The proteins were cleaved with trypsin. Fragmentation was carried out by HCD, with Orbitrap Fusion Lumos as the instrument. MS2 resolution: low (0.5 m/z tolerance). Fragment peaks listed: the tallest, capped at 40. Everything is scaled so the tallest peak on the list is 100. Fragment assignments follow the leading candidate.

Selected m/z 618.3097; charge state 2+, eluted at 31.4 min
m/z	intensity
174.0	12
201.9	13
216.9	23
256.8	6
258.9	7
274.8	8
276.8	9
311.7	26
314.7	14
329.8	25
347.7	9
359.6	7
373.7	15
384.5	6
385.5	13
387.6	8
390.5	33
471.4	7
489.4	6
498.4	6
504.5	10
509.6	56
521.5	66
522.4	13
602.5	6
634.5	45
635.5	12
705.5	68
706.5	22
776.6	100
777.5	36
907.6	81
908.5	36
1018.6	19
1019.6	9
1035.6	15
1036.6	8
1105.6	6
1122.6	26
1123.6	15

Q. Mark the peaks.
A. {"y3 +NEK": 390.5, "y4 +M": 521.5, "y5 +I": 634.5, "y6 +A": 705.5, "y7 +A": 776.6, "y8 +M": 907.6, "y9 +Q": 1035.6, "y10 +S": 1122.6, "b6": 602.5, "y9-NH3": 1018.6, "y9-H2O^2+": 509.6, "y10-NH3": 1105.6, "y4 13C": 522.4, "y5 13C": 635.5, "y6 13C": 706.5, "y7 13C": 777.5, "y8 13C": 908.5, "y9-NH3 13C": 1019.6, "y9 13C": 1036.6, "y10 13C": 1123.6}

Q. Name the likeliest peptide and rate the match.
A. LSQMAAIMNEK, probability 99%

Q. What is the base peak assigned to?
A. m/z: 776.6 | Ion: y7 | Description: the last 7 residues (AAIMNEK), charge 1+

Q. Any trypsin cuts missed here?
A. Zero.

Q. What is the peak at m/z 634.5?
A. The ion y5 accounts for m/z 634.5: the last 5 residues (IMNEK), charge 1+.